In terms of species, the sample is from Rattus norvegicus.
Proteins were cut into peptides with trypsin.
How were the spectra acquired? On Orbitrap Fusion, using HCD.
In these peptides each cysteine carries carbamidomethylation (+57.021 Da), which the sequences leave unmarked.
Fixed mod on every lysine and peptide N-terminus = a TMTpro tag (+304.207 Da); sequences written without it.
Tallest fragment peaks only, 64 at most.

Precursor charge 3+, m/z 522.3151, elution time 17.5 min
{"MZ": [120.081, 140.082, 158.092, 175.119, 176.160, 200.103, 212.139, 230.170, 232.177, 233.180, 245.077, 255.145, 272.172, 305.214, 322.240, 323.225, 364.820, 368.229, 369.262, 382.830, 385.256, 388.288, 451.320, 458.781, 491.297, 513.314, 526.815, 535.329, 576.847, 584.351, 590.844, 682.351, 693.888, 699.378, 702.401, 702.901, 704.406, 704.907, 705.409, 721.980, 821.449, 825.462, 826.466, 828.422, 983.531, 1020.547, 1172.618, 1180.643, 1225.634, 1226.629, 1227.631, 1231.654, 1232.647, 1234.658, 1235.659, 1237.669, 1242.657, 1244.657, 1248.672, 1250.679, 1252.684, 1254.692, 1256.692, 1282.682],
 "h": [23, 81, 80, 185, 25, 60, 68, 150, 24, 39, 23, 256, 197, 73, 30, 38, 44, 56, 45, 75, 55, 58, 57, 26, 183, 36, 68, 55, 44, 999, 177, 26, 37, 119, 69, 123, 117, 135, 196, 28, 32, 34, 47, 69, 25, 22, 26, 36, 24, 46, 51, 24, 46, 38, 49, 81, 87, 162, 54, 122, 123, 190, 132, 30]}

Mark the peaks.
y1 +R = 175.119, y2 +P = 272.172, y3 +L = 385.256, y4 +Q = 513.314, y5 +A = 584.351, y6 +D = 699.378, y7 +E = 828.422, b1++ +K = 369.262, b3++ +ED = 491.297, b4++ +A = 526.815, b5++ +Q = 590.844, y1-NH3 = 158.092, y2-NH3 = 255.145, y3-NH3 = 368.229, y6-NH3 = 682.351, int(AQ) = 200.103, int(ED) = 245.077, whole tag = 305.214

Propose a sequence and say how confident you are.
KEDAQLPR
Estimated confidence: 0.99

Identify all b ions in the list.
b1, b3, b4 and b5.

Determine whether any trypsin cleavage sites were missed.
1, namely after K1.

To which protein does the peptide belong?
Small ArfGAP2 (Smap2, A0A8J8XM71), residues 178 to 185.

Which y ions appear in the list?
y1, y2, y3, y4, y5, y6 and y7.